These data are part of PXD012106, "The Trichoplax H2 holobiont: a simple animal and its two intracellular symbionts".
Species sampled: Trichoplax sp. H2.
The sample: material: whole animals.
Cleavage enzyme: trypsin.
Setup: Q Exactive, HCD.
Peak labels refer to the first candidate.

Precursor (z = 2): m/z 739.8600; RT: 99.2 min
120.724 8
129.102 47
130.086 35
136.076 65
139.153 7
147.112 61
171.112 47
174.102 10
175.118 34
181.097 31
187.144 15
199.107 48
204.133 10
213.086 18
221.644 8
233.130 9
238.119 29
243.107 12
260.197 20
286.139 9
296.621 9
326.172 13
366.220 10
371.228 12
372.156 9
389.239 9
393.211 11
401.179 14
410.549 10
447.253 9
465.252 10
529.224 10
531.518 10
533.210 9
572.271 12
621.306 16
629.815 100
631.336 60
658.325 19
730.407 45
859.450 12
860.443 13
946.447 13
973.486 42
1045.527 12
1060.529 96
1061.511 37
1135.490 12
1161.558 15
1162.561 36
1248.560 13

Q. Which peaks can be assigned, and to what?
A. 129.102 (y1-H2O+); 130.086 (y1-NH3+); 136.076 (immonium Y); 147.112 (y1+); 171.112 (internal-PT-CO); 181.097 (internal-PT-H2O); 199.107 (internal-PT); 243.107 (internal-NQ); 260.197 (y2+); 286.139 (internal-PTS); 371.228 (y3-H2O+); 389.239 (y3+); 401.179 (b4-H2O+); 529.224 (internal-PTSNE); 621.306 (y11-NH3++); 629.815 (y11++); 631.336 (y5+); 658.325 (y12++); 730.407 (y6+); 859.450 (y7+); 973.486 (y8+); 1060.529 (y9+); 1161.558 (y10+)

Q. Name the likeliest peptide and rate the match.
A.
1. YGPTSNEVNQEIK - 0.99

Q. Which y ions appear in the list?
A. y1, y2, y3, y5, y6, y7, y8, y9, y10, y11 and y12.

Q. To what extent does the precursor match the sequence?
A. m/z calculated: 739.8597. Resulting error: +0.4 ppm.